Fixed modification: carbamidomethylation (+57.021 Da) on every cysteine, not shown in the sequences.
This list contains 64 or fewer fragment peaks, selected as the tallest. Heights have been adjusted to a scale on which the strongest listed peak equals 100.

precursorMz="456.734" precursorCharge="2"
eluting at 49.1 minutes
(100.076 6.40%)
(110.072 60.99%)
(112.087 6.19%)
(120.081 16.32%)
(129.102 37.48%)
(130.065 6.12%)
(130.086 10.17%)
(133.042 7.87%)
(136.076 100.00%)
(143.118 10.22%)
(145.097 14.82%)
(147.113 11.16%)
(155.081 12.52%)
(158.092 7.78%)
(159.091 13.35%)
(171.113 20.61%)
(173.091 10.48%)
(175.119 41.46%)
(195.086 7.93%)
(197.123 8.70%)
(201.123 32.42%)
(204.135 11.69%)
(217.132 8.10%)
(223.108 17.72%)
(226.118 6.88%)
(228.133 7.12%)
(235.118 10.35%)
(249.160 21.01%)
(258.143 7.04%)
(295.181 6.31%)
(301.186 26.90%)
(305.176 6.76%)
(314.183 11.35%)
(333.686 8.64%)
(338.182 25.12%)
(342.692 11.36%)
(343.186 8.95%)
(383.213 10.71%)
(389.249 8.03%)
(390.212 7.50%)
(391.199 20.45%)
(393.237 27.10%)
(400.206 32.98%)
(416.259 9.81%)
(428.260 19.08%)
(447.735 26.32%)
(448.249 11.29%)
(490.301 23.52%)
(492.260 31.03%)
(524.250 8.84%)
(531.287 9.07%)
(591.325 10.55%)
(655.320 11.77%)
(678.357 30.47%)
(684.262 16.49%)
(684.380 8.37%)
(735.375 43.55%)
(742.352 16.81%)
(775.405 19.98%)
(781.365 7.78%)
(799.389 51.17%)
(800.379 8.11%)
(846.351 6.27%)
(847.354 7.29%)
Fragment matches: 136.076 immonium Y | 799.389 y7 | 735.375 y7-CH4SO | 175.119 y1 | 492.260 y4 | 678.357 y6-CH4SO | 447.735 parent-H2O++ | 171.113 b2 | 428.260 y4-CH4SO | 742.352 y6 | 655.320 y5 | 591.325 y5-CH4SO | 143.118 a2 | 158.092 y1-NH3 | 781.365 y7-H2O | 258.143 b3 | 112.087 immonium R-NH3
Proposed sequence: LGSYGM[Oxidation]IR (confidence 0.99)
Monoisotopic mass: 911.4535 Da
Bond coverage: 5 of 7
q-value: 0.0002
Neutral mass: 911.453 Da
Order not shown by the fragments: G5-I7

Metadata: Sample: Mus musculus. Sample conditions: genotype: wild type; material: forebrain; extract: integral membrane fraction (carbonate-extracted); time: adult. Enzyme used for proteolysis: trypsin.